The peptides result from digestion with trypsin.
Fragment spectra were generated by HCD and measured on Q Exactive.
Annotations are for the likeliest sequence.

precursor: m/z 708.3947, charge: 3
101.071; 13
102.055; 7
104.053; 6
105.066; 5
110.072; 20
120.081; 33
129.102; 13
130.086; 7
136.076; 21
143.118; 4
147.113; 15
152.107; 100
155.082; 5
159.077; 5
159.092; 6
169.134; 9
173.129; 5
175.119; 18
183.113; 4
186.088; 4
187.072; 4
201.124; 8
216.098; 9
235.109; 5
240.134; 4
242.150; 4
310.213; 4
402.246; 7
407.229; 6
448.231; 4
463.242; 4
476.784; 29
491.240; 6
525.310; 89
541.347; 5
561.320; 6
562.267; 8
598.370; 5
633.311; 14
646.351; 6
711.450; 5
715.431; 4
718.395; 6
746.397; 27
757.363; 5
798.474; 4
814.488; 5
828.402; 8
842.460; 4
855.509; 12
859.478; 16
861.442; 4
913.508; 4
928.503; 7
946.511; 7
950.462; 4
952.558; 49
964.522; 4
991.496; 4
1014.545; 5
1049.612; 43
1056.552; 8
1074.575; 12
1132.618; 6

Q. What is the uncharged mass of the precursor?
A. Evaluating 3 × (m/z − 1.00728) gives 2122.162 Da.

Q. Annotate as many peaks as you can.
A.
m/z 175.119: y1
m/z 402.246: y4
m/z 598.370: y5
m/z 711.450: y6
m/z 855.509: y8
m/z 952.558: y9
m/z 476.784: y9++
m/z 1049.612: y10
m/z 525.310: y10++
m/z 186.088: b3
m/z 491.240: b6
m/z 562.267: b7
m/z 633.311: b8
m/z 746.397: b9
m/z 859.478: b10
m/z 946.511: b11
m/z 1074.575: b12
m/z 928.503: b11-H2O
m/z 1056.552: b12-H2O
m/z 463.242: a6
m/z 155.082: int. PG
m/z 173.129: int. LS-CO
m/z 183.113: int. LS-H2O
m/z 201.124: int. LS
m/z 216.098: int. SQ
m/z 240.134: int. APA
m/z 310.213: int. LK[+68.0262]
m/z 448.231: int. PAHAA
m/z 101.071: imm Q
m/z 110.072: imm H

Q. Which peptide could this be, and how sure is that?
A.
- GGAPAHAALLSQPPGSLK[+68.0262]GGLR - 99%